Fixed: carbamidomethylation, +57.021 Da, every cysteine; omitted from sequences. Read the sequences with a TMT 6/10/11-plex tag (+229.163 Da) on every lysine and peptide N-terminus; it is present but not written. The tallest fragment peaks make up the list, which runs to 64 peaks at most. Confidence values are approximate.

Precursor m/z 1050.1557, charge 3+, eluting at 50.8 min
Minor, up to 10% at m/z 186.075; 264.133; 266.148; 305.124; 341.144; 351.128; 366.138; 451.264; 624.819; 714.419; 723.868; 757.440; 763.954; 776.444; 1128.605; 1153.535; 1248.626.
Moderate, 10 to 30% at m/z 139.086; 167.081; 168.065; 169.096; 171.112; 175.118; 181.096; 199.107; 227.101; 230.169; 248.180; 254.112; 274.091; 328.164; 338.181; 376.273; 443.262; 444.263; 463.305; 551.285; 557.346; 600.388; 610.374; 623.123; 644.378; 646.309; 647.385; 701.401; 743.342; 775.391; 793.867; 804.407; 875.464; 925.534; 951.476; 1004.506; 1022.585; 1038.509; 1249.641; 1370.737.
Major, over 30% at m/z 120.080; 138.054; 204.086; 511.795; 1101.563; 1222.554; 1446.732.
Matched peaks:
| m/z | ion |
|---|---|
| 1101.56 | y10 |
| 1446.73 | y13 |
| 120.08 | F immonium |
| 1222.55 | b9-H3PO4 |
| 230.17 | tag ion |
| 181.10 | int. TP-H2O |
| 647.39 | y5 |
| 875.46 | y8 |
| 951.48 | b6 |
| 199.11 | int. TP |
| 804.41 | b5 |
| 551.29 | y10^2 |
| 1038.51 | b7 |
| 557.35 | b3 |
| 175.12 | y1 |
| 644.38 | b4 |
| 227.10 | int. PE |
| 338.18 | y2 |
| 444.26 | b2 |
| 171.11 | int. TP-CO |
| 1004.51 | y9 |
| 723.87 | y13^2 |
| 451.26 | y3 |
| 1153.54 | b8 |
| 1248.63 | y11 |
| 624.82 | y11^2 |
| 341.14 | int. PEGG |
Candidate: DVLSCFSDS[Phospho]PPSTPTFPEGGNPVLYR
Posterior probability: 85%
Alternative assignments: DVLSCFSDSPPST[Phospho]PTFPEGGNPVLYR [5%]
Positional isomers that this scan does not fully resolve.
Mods: phosphorylation on S9; Chemical formula: C134[13C]4H208N32[15N]O47PS; Theoretical neutral mass: 3147.4463 Da; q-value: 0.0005; From protein: acetyl-CoA carboxylase (acaca, A0A8M9PK80); Species: Danio rerio; Precursor neutral mass: 3147.445 Da; Stretches of unproven order: D1-V2, S9-T13, P14-T15, G19-N21, P22-V23

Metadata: Derived from Danio rerio. The study asks how loss of the fatty acid elongase elovl6 rewires lipid and glucose metabolism in zebrafish liver. Livers of wild-type and elovl6 knockout fish (three fish pooled per sample, three samples per genotype) were analysed by transcriptomics, TMT proteomics and TMT phosphoproteomics. These runs are high-pH fractions of one TMT-labelled, phosphopeptide-enriched pool holding both genotypes. Sample details: material: liver; extract: IMAC phosphopeptide enrichment; tmt mix: wild type and elovl6 knockout livers. Protein digestion was performed with trypsin. Note that the data were acquired on Q Exactive Plus with HCD fragmentation.